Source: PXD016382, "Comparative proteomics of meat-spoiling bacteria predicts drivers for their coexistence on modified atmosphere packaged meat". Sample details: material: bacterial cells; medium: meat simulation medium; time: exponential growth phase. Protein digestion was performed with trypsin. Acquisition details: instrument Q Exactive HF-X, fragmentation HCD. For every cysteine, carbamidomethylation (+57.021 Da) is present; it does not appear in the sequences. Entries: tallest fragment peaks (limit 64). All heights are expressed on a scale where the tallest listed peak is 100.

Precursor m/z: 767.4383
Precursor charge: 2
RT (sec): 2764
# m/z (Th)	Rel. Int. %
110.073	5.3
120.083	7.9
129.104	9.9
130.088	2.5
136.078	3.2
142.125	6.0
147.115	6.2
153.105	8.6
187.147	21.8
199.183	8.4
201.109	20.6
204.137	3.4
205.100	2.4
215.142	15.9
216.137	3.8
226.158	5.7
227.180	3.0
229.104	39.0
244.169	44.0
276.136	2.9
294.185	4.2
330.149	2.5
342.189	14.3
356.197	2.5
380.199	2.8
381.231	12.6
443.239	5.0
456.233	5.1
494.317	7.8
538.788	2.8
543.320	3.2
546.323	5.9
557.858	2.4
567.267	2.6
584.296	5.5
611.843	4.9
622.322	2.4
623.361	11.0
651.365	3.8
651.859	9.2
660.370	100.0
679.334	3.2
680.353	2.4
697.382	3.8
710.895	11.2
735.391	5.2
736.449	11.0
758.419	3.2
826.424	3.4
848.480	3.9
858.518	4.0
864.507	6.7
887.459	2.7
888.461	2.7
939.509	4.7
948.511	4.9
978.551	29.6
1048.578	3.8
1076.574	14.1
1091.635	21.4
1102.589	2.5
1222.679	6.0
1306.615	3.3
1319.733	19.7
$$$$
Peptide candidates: {"ITPMINQIELHPK": "high, 99%"}
Mods: none
Molecular formula: C69H116N18O19S
Bonds covered: 12 of 12
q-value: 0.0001
Taxon: Brochothrix thermosphacta
Explained peaks: 660.370 (y11^2+), 244.169 (y2), 229.104 (int. PM), 978.551 (y8), 187.147 (a2), 1091.635 (y9), 201.109 (int. PM-CO), 1319.733 (y11), 215.142 (b2), 342.189 (int. PMI), 381.231 (y3), 710.895 (y12^2+), 623.361 (y5), 736.449 (y6), 129.104 (y1-H2O), 651.859 (y11-NH3^2+), 494.317 (y4), 864.507 (y7), 147.115 (y1), 1222.679 (y10), 546.323 (y9^2+), 226.158 (y2-H2O), 584.296 (int. PMINQ), 110.073 (immonium H), 456.233 (int. PMIN), 443.239 (b4), 611.843 (y10^2+), 294.185 (b3-H2O), 697.382 (int. PMINQI), 651.365 (y11-H2O^2+), 380.199 (int. ELH), 130.088 (y1-NH3), 356.197 (int. INQ)